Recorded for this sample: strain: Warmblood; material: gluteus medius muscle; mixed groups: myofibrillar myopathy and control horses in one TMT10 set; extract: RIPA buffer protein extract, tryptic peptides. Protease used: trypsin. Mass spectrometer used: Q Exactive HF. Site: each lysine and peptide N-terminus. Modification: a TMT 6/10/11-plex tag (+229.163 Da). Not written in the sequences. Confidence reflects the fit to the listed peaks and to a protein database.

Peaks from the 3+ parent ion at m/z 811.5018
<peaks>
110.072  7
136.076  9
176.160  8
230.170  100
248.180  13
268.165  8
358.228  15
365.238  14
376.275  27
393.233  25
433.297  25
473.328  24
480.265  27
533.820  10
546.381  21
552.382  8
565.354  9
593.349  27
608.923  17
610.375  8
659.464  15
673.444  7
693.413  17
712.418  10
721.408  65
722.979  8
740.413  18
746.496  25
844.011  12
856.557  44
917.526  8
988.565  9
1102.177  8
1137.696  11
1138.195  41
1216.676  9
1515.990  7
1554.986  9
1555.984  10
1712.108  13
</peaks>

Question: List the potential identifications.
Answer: {"YSLQPVAVELKSLLGK": "99%"}

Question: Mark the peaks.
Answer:
230.170  whole tag
721.408  b4
856.557  y12 2+
480.265  b2
376.275  y1
593.349  b3
393.233  b1
746.496  y5
433.297  y2
546.381  y3
608.923  y7 2+
693.413  a4
659.464  y4
365.238  a1
1712.108  y12
844.011  b11 2+
1216.676  b9
565.354  a3
136.076  Y immonium
988.565  b7
722.979  y9 2+
917.526  b6
552.382  y6 2+
268.165  internal-PVA
1515.990  y10
673.444  y8 2+

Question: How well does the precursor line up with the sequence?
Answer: The error is -7.7 ppm, given a calculated m/z of 811.5080.

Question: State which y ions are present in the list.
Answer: y1, y2, y3, y4, y5, y6, y7, y8, y9, y10 and y12.

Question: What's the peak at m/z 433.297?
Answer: The signal at m/z 433.297 corresponds to y2, namely the last 2 residues (GK), charge 1+.

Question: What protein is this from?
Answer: Phosphoglycerate kinase 1 (PGK1, P00559), residues 76 to 91 (shared; other genes: 1).